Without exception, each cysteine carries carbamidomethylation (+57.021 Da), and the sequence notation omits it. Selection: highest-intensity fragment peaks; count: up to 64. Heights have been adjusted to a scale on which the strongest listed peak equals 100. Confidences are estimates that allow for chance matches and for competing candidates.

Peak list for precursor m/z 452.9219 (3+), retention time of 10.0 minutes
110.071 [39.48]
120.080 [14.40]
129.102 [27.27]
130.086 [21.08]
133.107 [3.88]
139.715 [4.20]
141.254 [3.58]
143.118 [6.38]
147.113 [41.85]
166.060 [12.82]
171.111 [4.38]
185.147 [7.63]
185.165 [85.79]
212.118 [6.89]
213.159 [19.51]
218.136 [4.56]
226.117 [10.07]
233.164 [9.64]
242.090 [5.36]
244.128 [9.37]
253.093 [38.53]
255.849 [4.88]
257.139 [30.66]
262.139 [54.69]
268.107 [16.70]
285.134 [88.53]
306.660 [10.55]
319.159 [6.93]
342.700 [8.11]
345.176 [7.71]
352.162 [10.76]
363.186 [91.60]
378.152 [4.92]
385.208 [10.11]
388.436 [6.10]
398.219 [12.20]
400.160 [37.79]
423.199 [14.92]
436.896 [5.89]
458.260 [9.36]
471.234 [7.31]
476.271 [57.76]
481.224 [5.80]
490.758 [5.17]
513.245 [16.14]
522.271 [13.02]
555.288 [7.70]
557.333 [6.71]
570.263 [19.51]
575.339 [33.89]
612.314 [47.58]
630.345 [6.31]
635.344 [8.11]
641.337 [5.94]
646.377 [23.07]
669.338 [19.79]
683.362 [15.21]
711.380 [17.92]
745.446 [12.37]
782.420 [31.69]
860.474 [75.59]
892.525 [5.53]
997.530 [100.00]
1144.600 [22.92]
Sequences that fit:
1) VIFHDVAVLTDK [99%]
Calculated mass: 1355.7449 Da
Mass error: -0.8 ppm
Cleavages seen: 10 of 11
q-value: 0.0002
Neutral mass: 1355.744 Da
Ions assigned: 110.07 imm(H), 120.08 imm(F), 129.10 y1-H2O, 130.09 y1-NH3, 143.12 int. VA-CO, 147.11 y1, 171.11 int. VA, 185.17 a2, 213.16 b2, 244.13 y2-H2O, 253.09 int. HD, 257.14 int. FH-CO, 262.14 y2, 285.13 int. FH, 306.66 b5++, 345.18 y3-H2O, 352.16 int. HDV, 363.19 y3, 385.21 int. DVAV, 398.22 int. IFH, 400.16 int. FHD, 423.20 int. HDVA, 458.26 y4-H2O, 476.27 y4, 490.76 y9-NH3++, 513.25 int. IFHD, 557.33 y5-H2O, 575.34 y5, 612.31 b5, 646.38 y6, 711.38 b6, 745.45 y7, 782.42 b7, 860.47 y8, 997.53 y9, 1144.60 y10

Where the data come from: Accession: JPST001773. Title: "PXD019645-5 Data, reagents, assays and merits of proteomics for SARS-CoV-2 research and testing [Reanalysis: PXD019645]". Cleaved with trypsin. Data acquired on Orbitrap Fusion Lumos.